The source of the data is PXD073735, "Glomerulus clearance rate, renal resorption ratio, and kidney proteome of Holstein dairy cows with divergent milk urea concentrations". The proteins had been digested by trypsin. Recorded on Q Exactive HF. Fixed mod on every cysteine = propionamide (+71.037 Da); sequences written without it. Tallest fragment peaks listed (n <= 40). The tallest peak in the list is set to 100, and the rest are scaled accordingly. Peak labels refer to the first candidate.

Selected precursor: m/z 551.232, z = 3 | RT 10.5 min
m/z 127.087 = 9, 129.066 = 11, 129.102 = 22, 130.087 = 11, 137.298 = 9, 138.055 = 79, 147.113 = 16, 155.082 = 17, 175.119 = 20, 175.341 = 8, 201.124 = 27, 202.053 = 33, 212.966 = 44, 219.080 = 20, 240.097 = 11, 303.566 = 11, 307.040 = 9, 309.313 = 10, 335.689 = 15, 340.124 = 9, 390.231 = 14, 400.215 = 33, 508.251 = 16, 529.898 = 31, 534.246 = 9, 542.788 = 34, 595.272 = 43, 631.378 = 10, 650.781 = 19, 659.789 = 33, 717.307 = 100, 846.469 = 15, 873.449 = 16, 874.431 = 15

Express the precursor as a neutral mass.
Take the m/z, subtract 1.00728, multiply what remains by 3, and you get 1650.674 Da.

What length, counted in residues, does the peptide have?
Length: 14 residues.

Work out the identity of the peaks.
717.31 (y12++), 595.27 (y10++), 400.22 (y7++), 659.79 (y11++), 529.90 (precursor-CH4SO+++), 175.12 (y1), 219.08 (b2), 650.78 (y11-H2O++), 155.08 (b2-CH4SO), 508.25 (y9++), 335.69 (y6++)

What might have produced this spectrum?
{"AM[Oxidation]DECTDEGGRPQR": "99%"}

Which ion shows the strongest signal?
For m/z 717.307, the assignment is y12++: the last 12 residues (DECTDEGGRPQR), charge 2+.

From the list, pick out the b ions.
b2.

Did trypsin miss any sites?
Zero missed sites.